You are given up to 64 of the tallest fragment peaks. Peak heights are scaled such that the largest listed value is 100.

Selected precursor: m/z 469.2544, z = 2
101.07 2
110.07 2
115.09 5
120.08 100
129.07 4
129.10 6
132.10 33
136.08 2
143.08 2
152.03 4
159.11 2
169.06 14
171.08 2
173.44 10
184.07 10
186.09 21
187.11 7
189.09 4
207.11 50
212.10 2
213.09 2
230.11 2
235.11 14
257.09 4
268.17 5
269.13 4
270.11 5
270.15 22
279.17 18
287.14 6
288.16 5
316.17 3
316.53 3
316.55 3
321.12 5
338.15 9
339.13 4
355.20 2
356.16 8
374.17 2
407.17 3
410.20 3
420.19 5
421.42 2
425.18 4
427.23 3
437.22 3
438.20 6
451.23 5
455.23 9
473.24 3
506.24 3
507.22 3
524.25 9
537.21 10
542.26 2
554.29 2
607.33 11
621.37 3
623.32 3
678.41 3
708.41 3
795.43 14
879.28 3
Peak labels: 132.10 = y1 | 279.17 = y2 | 186.09 = b2 | 287.14 = b3 | 374.17 = b4 | 473.24 = b5 | 169.06 = b2-NH3 | 269.13 = b3-H2O | 270.11 = b3-NH3 | 356.16 = b4-H2O | 455.23 = b5-H2O | 554.29 = b6-H2O | 159.11 = internal SV-CO | 171.08 = internal TS-H2O | 187.11 = internal SV | 189.09 = internal TS | 207.11 = internal SF-CO | 212.10 = internal QT-H2O | 230.11 = internal QT | 235.11 = internal SF | 270.15 = internal TSV-H2O | 288.16 = internal TSV | 101.07 = imm. Q | 120.08 = imm. F
Best hit: GQTSVVSFL (99%)
Chemical formula: C42H68N10O14
Calculated mass: 936.4916 Da
Error: +2.8 ppm
Cleavages seen: 6 of 8
Species: Homo sapiens
Neutral mass: 936.494 Da
Order not shown by the fragments: G1-Q2, V6-S7

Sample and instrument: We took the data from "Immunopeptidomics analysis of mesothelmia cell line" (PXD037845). The material is from Homo sapiens. HLA class I immunopeptidome of a patient-derived epithelioid mesothelioma cell line, explored to find candidate tumor antigens (cancer testis antigens, endogenous retrovirus-derived and modified peptides) for vaccines. HLA-I peptides were immunoprecipitated from one cell line and fractionated into 10 pooled RP-HPLC fractions, each analysed by LC-MS/MS. Protease digestion: not performed. The mass spectrometer was Orbitrap Fusion.